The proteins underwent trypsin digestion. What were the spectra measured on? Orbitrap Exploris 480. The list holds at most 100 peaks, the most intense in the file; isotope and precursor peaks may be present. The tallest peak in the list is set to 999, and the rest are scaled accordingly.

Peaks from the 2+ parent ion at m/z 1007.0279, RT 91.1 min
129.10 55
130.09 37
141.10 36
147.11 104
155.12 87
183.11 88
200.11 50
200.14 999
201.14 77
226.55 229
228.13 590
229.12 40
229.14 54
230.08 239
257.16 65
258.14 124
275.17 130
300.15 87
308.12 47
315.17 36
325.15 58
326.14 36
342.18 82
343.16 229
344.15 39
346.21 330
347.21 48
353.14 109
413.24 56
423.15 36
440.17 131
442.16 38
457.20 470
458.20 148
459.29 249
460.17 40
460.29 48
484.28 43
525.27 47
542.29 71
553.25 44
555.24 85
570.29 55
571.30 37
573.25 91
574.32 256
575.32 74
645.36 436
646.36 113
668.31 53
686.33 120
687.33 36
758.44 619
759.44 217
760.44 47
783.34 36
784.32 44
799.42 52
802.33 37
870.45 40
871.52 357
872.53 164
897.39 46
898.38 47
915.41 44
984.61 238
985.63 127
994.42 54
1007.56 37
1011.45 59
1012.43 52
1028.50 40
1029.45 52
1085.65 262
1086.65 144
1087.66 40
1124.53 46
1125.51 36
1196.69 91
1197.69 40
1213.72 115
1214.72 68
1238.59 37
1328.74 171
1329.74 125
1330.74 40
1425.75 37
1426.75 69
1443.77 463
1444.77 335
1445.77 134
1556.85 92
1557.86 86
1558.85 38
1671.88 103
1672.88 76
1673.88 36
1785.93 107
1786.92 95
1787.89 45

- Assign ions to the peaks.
  129.10 y1-H2O; 130.09 y1-NH3; 147.11 y1; 200.14 a2; 201.14 a2 iso1; 228.13 b2; 229.12 internal DI; 229.14 b2 iso1; 230.08 internal ND; 257.16 y2-H2O; 258.14 y2-NH3; 275.17 y2; 300.15 internal LAD; 325.15 b3-NH3; 342.18 b3; 343.16 internal IND; 346.21 y3; 347.21 y3 iso1; 413.24 internal ILAD; 440.17 b4-NH3; 457.20 b4; 459.29 y4; 460.17 internal DDQT; 460.29 y4 iso1; 542.29 a5; 553.25 b5-NH3; 570.29 b5; 574.32 y5; 575.32 y5 iso1; 645.36 y6; 646.36 y6 iso1; 758.44 y7; 759.44 y7 iso1; 760.44 y7 iso2; 871.52 y8; 872.53 y8 iso1; 984.61 y9; 1011.45 b9-H2O; 1012.43 b9-NH3; 1029.45 b9; 1085.65 y10; 1086.65 y10 iso1; 1087.66 y10 iso2; 1124.53 b10-H2O; 1125.51 b10-NH3; 1196.69 y11-NH3; 1197.69 y11-NH3 iso1; 1213.72 y11; 1214.72 y11 iso1; 1238.59 b11-NH3; 1328.74 y12; 1329.74 y12 iso1; 1330.74 y12 iso2; 1425.75 y13-H2O; 1426.75 y13-NH3; 1443.77 y13; 1444.77 y13 iso1; 1445.77 y13 iso2; 1556.85 y14; 1557.86 y14 iso1; 1558.85 y14 iso2; 1671.88 y15; 1672.88 y15 iso1; 1673.88 y15 iso2; 1785.93 y16

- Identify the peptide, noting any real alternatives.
  NINDIDDQTLILADIAQK (confident, 99%)

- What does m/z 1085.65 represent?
  At m/z 1085.65 the ion is y10, which denotes the last 10 residues (TLILADIAQK), charge 1+.

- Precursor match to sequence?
  -0.7 ppm, based on a calculated m/z of 1007.0286.